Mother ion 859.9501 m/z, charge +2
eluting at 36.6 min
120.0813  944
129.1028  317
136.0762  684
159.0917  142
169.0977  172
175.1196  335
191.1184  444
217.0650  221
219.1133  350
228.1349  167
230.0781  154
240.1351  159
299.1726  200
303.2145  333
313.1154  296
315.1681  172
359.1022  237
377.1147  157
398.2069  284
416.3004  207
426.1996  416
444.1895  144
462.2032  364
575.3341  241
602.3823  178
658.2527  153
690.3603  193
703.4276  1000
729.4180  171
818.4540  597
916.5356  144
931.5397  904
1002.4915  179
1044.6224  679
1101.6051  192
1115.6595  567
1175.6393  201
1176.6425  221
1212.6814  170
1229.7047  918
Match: M[+15.9949]N[+0.9840]GGINALLDTWIRK
Reliability: moderate, 70%
Precursor neutral mass: 1717.886 Da
Fragment assignments:
120.0813  944 <?>
129.1028  317 <y1-H2O>
136.0762  684 <?>
159.0917  142 <Imm-W>
169.0977  172 <?>
175.1196  335 <?>
191.1184  444 <?>
217.0650  221 <?>
219.1133  350 <?>
228.1349  167 <IN internal>
230.0781  154 <N[+0.9840]GG internal>
240.1351  159 <?>
299.1726  200 <INA internal>
303.2145  333 <y2>
313.1154  296 <b4-CH4SO>
315.1681  172 <?>
359.1022  237 <b4-H2O>
377.1147  157 <b4>
398.2069  284 <?>
416.3004  207 <y3>
426.1996  416 <b5-CH4SO>
444.1895  144 <?>
462.2032  364 <?>
575.3341  241 <?>
602.3823  178 <y4>
658.2527  153 <b7-NH3>
690.3603  193 <?>
703.4276  1000 <y5>
729.4180  171 <?>
818.4540  597 <y6>
916.5356  144 <?>
931.5397  904 <y7>
1002.4915  179 <?>
1044.6224  679 <y8>
1101.6051  192 <?>
1115.6595  567 <y9>
1175.6393  201 <?>
1176.6425  221 <?>
1212.6814  170 <y10-NH3>
1229.7047  918 <y10>

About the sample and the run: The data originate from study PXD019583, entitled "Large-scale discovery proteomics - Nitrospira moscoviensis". Material from Nitrospira moscoviensis was analysed. Sample conditions: strain: M-1; genome: NZ_CP011801.1; material: cells; medium: NOB mineral salts medium with nitrite; setting: membrane bioreactor, steady state; extract: membrane protein fraction (DDM solubilised). Peptides were generated by digestion with trypsin. The mass spectrometer was Q Exactive.